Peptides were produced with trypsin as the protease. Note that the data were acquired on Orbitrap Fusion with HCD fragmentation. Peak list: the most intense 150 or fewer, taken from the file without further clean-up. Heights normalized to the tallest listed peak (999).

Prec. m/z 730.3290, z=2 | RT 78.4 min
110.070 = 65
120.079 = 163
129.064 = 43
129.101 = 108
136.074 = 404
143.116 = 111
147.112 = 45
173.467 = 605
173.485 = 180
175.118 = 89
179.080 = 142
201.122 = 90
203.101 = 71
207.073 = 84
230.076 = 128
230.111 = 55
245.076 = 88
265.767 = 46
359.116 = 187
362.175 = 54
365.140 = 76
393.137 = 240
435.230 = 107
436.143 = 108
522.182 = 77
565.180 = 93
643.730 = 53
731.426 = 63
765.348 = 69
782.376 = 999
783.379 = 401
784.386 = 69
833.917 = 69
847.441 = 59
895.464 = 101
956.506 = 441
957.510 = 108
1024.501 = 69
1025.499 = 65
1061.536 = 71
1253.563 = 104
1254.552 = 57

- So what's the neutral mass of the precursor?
  Computed: 1458.643 Da. Method: (m/z − 1.00728) × 2.

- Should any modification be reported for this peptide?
  Yes, the peptide carries carbamylation on the N-terminus.

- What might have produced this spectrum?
  #1 [Carbamyl]-YGGDEIPYSPYR | strong, 90%

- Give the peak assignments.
  imm. Y: 136.074
y1+: 175.118
a1+: 179.080
b1+: 207.073
GGD internal: 230.076
DE internal: 245.076
GGDE internal: 359.116
y3+: 435.230
b4+: 436.143
b5+: 565.180
y6-NH3+: 765.348
y6+: 782.376
y6+ M+1: 783.379
y6+ M+2: 784.386
y7+: 895.464
y8+: 1024.501
y8+ M+1: 1025.499
y11+: 1253.563

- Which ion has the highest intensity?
  The ion at m/z 782.376 is y6+, corresponding to the last 6 residues (PYSPYR), charge 1+.